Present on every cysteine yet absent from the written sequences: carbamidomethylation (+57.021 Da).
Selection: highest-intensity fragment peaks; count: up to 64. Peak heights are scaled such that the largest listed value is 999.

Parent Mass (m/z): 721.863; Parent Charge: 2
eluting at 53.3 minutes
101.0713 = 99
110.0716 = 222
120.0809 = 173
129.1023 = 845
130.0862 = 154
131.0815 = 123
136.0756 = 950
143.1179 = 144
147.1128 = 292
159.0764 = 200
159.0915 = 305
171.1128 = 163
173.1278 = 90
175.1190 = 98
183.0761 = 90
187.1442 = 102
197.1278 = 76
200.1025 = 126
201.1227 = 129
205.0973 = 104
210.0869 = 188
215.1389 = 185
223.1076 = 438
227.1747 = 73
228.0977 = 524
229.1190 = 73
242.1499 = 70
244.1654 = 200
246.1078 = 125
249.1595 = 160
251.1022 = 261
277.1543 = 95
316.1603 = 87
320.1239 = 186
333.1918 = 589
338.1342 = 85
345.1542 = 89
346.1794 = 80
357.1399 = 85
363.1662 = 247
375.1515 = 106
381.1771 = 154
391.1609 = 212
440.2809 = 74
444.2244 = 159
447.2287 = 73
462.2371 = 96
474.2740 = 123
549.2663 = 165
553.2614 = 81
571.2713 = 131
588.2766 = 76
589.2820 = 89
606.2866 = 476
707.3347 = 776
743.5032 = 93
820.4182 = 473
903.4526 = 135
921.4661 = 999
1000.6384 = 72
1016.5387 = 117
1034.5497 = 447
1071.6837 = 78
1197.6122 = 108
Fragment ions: 147.1128 [y1+ +K]; 333.1918 [y2+ +W]; 462.2371 [y3+ +E]; 549.2663 [y4+ +S]; 606.2866 [y5+ +G]; 707.3347 [y6+ +T]; 820.4182 [y7+ +L]; 921.4661 [y8+ +T]; 1034.5497 [y9+ +L]; 1197.6122 [y10+ +Y]; 159.0764 [b2+ +AS]; 246.1078 [b3+ +S]; 129.1023 [y1-H2O+]; 130.0862 [y1-NH3+]; 444.2244 [y3-H2O+]; 588.2766 [y5-H2O+]; 903.4526 [y8-H2O+]; 1016.5387 [y9-H2O+]; 228.0977 [b3-H2O+]; 391.1609 [b4-H2O+]; 131.0815 [a2+]; 187.1442 [LT-CO internal]; 197.1278 [LT-H2O internal]; 215.1389 [LT internal]; 223.1076 [SY-CO internal]; 249.1595 [YL-CO internal]; 251.1022 [SY internal]; 277.1543 [YL internal]; 320.1239 [SSY-H2O internal]; 338.1342 [SSY internal]; 375.1515 [TGSE internal]; 136.0756 [Y immonium]; 159.0915 [W immonium]
Potential peptides:
#1 ASSYLTLTGSEWK (0.99)
Modifications: none
Bond coverage: 11 of 12
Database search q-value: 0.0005
Measured neutral mass: 1441.711 Da
Order not shown by the fragments: A1-S2

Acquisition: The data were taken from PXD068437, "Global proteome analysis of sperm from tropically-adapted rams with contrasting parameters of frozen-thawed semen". The material is from Ovis aries. Proteolysis was carried out with trypsin. The mass spectrometer was Q Exactive Plus.